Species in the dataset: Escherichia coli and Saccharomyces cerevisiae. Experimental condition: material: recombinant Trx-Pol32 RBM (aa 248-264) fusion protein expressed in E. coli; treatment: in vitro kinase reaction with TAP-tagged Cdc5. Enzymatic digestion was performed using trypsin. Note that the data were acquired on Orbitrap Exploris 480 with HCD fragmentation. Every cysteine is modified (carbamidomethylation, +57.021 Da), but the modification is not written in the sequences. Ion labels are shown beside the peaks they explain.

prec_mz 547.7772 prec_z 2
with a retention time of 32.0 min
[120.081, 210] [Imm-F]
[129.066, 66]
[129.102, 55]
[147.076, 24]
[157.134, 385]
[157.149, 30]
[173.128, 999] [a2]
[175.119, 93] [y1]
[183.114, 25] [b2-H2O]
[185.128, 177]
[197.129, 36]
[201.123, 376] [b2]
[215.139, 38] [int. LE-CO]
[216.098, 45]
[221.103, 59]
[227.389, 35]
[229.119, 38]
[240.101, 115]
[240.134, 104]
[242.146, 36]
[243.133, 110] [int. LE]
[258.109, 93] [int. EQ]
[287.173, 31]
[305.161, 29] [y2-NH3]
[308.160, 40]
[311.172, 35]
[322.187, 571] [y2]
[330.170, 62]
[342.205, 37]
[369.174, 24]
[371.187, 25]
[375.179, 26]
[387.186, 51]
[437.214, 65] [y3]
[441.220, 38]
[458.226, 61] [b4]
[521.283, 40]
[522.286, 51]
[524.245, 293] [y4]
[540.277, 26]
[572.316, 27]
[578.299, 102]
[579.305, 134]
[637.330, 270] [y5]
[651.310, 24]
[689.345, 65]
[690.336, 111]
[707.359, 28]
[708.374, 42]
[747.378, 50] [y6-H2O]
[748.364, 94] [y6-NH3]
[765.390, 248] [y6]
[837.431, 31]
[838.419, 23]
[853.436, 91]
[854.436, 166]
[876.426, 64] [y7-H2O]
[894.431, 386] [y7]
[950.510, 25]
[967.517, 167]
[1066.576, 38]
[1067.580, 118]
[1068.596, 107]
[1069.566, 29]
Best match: SLEQISDFR, 99%
PTMs: none | Calculated mass: 1093.5404 Da | Precursor error: -0.5 ppm | Cleavages seen: 7 of 8 | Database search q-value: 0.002 | Protein match: Right origin-binding protein (rob, P0ACI1) | Taxon: Escherichia coli | Precursor neutral mass: 1093.540 Da